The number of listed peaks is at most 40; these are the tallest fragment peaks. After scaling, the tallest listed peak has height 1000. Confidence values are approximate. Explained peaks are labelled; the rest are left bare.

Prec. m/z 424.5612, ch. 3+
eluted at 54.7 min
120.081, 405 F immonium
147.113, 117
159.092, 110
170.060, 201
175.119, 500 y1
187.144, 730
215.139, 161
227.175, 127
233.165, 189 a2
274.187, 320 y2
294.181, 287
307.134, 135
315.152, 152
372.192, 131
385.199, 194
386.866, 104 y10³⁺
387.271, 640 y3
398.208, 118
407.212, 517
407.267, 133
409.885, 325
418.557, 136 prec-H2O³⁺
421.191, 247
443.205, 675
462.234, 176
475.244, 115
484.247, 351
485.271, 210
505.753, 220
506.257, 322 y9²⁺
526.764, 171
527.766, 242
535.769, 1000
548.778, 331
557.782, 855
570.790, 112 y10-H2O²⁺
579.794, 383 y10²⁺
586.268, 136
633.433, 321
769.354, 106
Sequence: IFGVTTLDIVR with a calcium ion in place of two protons (+37.947 Da) (unlocalised)
Certainty: probable, 90%
Other possibilities: none in contention
Protein match: Malate dehydrogenase, mitochondrial (MDH2, P40926)
Location: 166-176
Observed mass: 1270.662 Da

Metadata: Sampled organism(s): Homo sapiens. The study asks how meningitis-causing bacteria (NMEC, GBS and SPN) cross the blood-brain barrier, testing whether bacteria-containing vesicles fuse with transferrin receptor vesicles to allow transcytosis in human brain microvascular endothelial cells. Bacteria-containing vesicles were isolated magnetically from infected cells for proteomic analysis. Sample conditions: strain: HBMEC (human brain microvascular endothelial cells). The digestion used trypsin. Setup: Q Exactive HF, HCD.